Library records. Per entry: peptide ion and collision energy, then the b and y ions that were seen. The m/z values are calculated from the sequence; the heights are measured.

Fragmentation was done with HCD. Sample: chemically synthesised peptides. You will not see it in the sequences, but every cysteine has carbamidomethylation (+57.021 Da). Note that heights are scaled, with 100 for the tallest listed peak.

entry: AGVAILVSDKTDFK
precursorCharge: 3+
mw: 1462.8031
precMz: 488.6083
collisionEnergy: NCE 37
masses: [129.07, 147.11, 228.13, 294.18, 299.17, 409.21, 420.71, 470.24, 510.26, 526.78, 583.33, 618.85, 638.35, 753.38, 840.41, 939.48, 1052.56, 1165.65, 1236.68]
heights: [20, 28, 73, 77, 13, 13, 7, 12, 28, 12, 2, 6, 31, 17, 100, 66, 54, 2, 2]
assignment: ["b(2)", "y(1)", "b(3)", "y(2)", "b(4)", "y(3)", "y(7) 2+", "y(8) 2+", "y(4)", "y(9) 2+", "y(10) 2+", "y(11) 2+", "y(5)", "y(6)", "y(7)", "y(8)", "y(9)", "y(10)", "y(11)"]

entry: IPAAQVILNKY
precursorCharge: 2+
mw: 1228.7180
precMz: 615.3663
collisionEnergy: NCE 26
masses: [182.08, 211.14, 282.18, 310.18, 353.22, 424.22, 439.26, 481.28, 510.30, 524.83, 537.30, 558.82, 580.35, 650.39, 693.43, 749.46, 806.51, 877.51, 920.56, 948.55, 1019.59, 1048.65, 1116.64]
heights: [3, 8, 4, 8, 4, 7, 1, 5, 1, 3, 8, 100, 17, 8, 19, 6, 10, 6, 7, 8, 16, 1, 11]
assignment: ["y(1)", "b(2)", "b(3)", "y(2)", "b(4)", "y(3)", "y(7) 2+", "b(5)", "y(9) 2+", "b(10) 2+", "y(4)", "y(10) 2+", "b(6)", "y(5)", "b(7)", "y(6)", "b(8)", "y(7)", "b(9)", "y(8)", "y(9)", "b(10)", "y(10)"]

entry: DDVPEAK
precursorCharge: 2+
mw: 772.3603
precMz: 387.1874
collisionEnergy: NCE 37
masses: [147.11, 218.15, 222.63, 231.06, 347.19, 444.25, 543.31]
heights: [45, 100, 7, 49, 18, 84, 5]
assignment: ["y(1)", "y(2)", "y(4) 2+", "b(2)", "y(3)", "y(4)", "y(5)"]

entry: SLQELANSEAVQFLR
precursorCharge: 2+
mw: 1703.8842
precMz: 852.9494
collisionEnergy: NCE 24
masses: [175.12, 201.12, 288.20, 329.18, 435.27, 458.22, 563.33, 571.31, 624.34, 642.35, 662.40, 733.44, 752.89, 756.39, 843.42, 862.48, 949.51, 972.46, 1063.55, 1134.59, 1142.57, 1247.67, 1376.72, 1504.78]
heights: [16, 13, 10, 17, 22, 40, 44, 33, 15, 26, 19, 37, 24, 13, 20, 31, 37, 8, 65, 100, 12, 33, 37, 5]
assignment: ["y(1)", "b(2)", "y(2)", "b(3)", "y(3)", "b(4)", "y(4)", "b(5)", "y(11) 2+", "b(6)", "y(5)", "y(6)", "y(13) 2+", "b(7)", "b(8)", "y(7)", "y(8)", "b(9)", "y(9)", "y(10)", "b(11)", "y(11)", "y(12)", "y(13)"]

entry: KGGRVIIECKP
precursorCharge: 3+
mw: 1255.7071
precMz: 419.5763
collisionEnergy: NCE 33
masses: [116.07, 244.17, 306.20, 362.75, 399.25, 404.20, 427.27, 498.31, 507.28, 507.79, 533.24, 564.81, 571.33, 611.40, 646.32, 724.48, 853.53, 858.48, 1013.56, 1014.58]
heights: [100, 4, 5, 5, 2, 1, 10, 1, 4, 2, 2, 8, 2, 6, 2, 6, 14, 2, 10, 5]
assignment: ["y(1)", "y(2)", "b(6) 2+", "b(7) 2+", "b(4)", "y(3)", "b(8) 2+", "b(5)", "b(9) 2+", "y(8) 2+", "y(4)", "y(10) 2+", "b(10) 2+", "b(6)", "y(5)", "b(7)", "b(8)", "y(7)", "b(9)", "y(8)"]

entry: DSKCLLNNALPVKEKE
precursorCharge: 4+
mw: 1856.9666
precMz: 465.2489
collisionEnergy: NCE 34
masses: [148.06, 166.08, 203.07, 246.10, 267.15, 276.16, 302.64, 316.68, 331.16, 359.18, 365.21, 381.21, 405.20, 416.21, 421.75, 457.27, 491.19, 508.75, 514.29, 533.29, 571.31, 604.28, 632.36, 717.36, 729.41, 831.40, 842.50, 913.54]
heights: [32, 1, 8, 3, 4, 27, 2, 1, 15, 1, 90, 3, 16, 1, 13, 3, 55, 1, 8, 40, 6, 54, 11, 5, 100, 1, 13, 5]
assignment: ["y(1)", "b(3) 2+", "b(2)", "b(4) 2+", "y(4) 2+", "y(2)", "b(5) 2+", "y(5) 2+", "b(3)", "b(6) 2+", "y(6) 2+", "y(10) 3+", "y(3)", "b(7) 2+", "y(7) 2+", "y(8) 2+", "b(4)", "b(9) 2+", "y(9) 2+", "y(4)", "y(10) 2+", "b(5)", "y(5)", "b(6)", "y(6)", "b(7)", "y(7)", "y(8)"]

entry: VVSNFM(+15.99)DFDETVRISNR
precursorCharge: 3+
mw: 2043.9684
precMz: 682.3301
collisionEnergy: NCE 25
masses: [175.12, 199.14, 286.18, 323.19, 372.73, 376.19, 400.22, 423.25, 487.77, 489.28, 545.29, 547.29, 618.82, 676.33, 694.32, 749.85, 823.39, 835.40, 845.50, 880.41, 923.92, 956.42, 973.46, 1071.45, 1236.63]
heights: [1, 25, 4, 1, 1, 1, 1, 1, 5, 1, 4, 2, 8, 24, 1, 24, 21, 1, 1, 14, 100, 1, 5, 1, 1]
assignment: ["y(1)", "b(2)", "b(3)", "y(5) 2+", "y(6) 2+", "y(3)", "b(4)", "y(7) 2+", "y(8) 2+", "y(4)", "y(9) 2+", "b(5)", "y(10) 2+", "y(11) 2+", "b(6)", "y(12) 2+", "y(13) 2+", "b(14) 2+", "y(7)", "y(14) 2+", "y(15) 2+", "b(8)", "y(16) 2+", "b(9)", "y(10)"]